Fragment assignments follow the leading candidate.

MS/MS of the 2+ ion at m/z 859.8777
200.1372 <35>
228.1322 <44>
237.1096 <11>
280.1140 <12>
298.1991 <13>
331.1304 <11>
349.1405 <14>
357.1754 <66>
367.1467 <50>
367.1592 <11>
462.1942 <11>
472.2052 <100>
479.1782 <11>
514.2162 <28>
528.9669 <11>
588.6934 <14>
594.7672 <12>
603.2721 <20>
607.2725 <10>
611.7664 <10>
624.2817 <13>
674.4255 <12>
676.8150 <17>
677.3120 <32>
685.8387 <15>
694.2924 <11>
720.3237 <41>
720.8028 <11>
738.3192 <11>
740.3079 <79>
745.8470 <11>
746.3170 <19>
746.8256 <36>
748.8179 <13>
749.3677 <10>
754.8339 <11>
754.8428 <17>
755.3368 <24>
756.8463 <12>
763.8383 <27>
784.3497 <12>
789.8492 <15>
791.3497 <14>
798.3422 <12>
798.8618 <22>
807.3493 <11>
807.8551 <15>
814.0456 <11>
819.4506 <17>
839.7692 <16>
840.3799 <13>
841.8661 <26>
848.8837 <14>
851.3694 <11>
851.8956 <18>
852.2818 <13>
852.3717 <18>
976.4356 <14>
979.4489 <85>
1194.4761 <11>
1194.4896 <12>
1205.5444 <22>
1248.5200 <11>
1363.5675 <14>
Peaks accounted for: 280.1140 [y3 +SSS] | 367.1467 [y4 +S] | 514.2162 [y5 +F] | 740.3079 [y7 +PE] | 976.4356 [y9 +HV] | 624.2817 [y12++ +PSS] | 746.3170 [y14++ +ED] | 228.1322 [b2 +NI] | 357.1754 [b3 +E] | 472.2052 [b4 +D] | 979.4489 [b9] | 1205.5444 [b11 +PE] | 603.2721 [b11++] | 676.8150 [b12++ +F] | 720.3237 [b13++ +S] | 763.8383 [b14++ +S] | 807.3493 [b15++ +S] | 349.1405 [y4-H2O] | 594.7672 [b11-NH3++] | 754.8339 [b14-H2O++] | 755.3368 [b14-NH3++] | 798.3422 [b15-H2O++] | 200.1372 [a2] | 851.3694 [precursor-NH3++] | 807.8551 [b15++ isotope]
Candidate sequences: {"NIEDPSSHVPEFSSSS": 0.99}
Modifications: none | Calculated mass: 1717.7431 Da | Precursor neutral mass: 1717.741 Da

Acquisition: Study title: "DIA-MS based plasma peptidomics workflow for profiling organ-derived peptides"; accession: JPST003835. Sampled organism(s): Mus musculus. Conditions of this sample: material: plasma; extract: endogenous peptide extract. No digest: the peptides were measured without adding a protease. The peptides were measured on timsTOF HT.